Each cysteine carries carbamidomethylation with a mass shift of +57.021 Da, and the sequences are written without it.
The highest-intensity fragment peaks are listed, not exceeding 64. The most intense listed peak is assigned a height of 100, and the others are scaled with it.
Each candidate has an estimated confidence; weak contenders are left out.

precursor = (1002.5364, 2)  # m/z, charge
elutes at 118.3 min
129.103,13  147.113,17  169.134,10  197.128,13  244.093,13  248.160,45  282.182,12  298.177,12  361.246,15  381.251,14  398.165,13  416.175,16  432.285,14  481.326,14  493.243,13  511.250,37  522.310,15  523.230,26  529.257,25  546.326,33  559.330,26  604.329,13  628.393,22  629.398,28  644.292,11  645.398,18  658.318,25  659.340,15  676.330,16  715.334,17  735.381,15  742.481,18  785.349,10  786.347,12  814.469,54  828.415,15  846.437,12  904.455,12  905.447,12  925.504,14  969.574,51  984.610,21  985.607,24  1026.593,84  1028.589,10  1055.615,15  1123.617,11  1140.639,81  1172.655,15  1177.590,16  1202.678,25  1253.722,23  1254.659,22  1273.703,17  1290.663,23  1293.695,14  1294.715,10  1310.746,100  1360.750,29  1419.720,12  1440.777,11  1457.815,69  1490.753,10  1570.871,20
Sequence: GSTSTLFGLNGPGGLVNAITK
Estimated probability: 0.99
Molecular formula: C88H146N24O29 | Explained intensity: 45% | Cleavages seen: 12 of 20 | Measured neutral mass: 2003.058 Da | Residues whose order the peaks leave open: G1-L6, P12-L15
Fragment matches: y1+ 147.113 | y2+ 248.160 | y3+ 361.246 | y4+ 432.285 | y5+ 546.326 | y6+ 645.398 | y10+ 969.574 | y11+ 1026.593 | y12+ 1140.639 | y13+ 1253.722 | y14+ 1310.746 | y15+ 1457.815 | y1-H2O+ 129.103 | y12-NH3+ 1123.617 | y15-NH3+ 1440.777 | b5-H2O+ 416.175 | b6-H2O+ 529.257 | b7-H2O+ 676.330 | b9-H2O+ 846.437

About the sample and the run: Digestion enzyme: trypsin. MS instrument: Orbitrap Exploris 480 | fragmentation: HCD.